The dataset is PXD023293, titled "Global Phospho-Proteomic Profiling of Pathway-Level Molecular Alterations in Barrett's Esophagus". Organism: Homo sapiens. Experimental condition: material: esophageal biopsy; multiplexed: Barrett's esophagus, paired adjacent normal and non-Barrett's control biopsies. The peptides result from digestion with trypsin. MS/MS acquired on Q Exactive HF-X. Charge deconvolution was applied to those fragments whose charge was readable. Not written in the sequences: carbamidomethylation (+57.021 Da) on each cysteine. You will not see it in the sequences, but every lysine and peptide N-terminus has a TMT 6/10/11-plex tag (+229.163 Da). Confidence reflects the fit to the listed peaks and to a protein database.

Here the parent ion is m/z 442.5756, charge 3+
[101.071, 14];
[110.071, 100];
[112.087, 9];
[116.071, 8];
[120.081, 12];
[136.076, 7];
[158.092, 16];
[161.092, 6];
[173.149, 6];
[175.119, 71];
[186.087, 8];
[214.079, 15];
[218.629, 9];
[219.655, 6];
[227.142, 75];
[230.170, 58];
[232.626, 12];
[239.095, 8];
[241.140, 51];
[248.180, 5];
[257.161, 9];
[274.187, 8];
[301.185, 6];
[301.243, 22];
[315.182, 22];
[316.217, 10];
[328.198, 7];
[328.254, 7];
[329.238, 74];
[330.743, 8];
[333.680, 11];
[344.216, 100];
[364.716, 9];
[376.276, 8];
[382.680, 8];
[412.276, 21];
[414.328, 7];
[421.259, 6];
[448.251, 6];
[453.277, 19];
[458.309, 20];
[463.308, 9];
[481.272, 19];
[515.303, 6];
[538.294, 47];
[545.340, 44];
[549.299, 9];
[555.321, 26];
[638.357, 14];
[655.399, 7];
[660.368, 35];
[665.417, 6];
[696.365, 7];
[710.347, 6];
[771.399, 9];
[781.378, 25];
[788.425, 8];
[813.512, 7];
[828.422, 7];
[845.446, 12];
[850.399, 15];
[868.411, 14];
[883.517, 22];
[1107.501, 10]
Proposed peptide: NHGQDSLAVR
Posterior probability: 0.99
Mods: only the fixed ones
Precursor error: -0.1 ppm
Explained intensity: 61%
Bonds covered: 8 of 9
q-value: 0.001
Species: Homo sapiens
Residues whose order the peaks leave open: L7-A8
Ions assigned: Imm-Q = 101.071, Imm-H = 110.071, Imm-R-17 = 112.087, y1-17 = 158.092, y1 = 175.119, internal-GQ = 186.087, tag ion = 230.170, b2-17^2 = 232.626, b2^2 = 241.140, y2-17 = 257.161, y2 = 274.187, a1 = 316.217, y3-17 = 328.198, b4^2 = 333.680, b1 = 344.216, b5-17^2 = 382.680, a2 = 453.277, y4 = 458.309, b2 = 481.272, b3 = 538.294, y5 = 545.340, y6 = 660.368, y7-17 = 771.399, b5 = 781.378, y7 = 788.425, y8-17 = 828.422, y8 = 845.446, b6-18 = 850.399, b6 = 868.411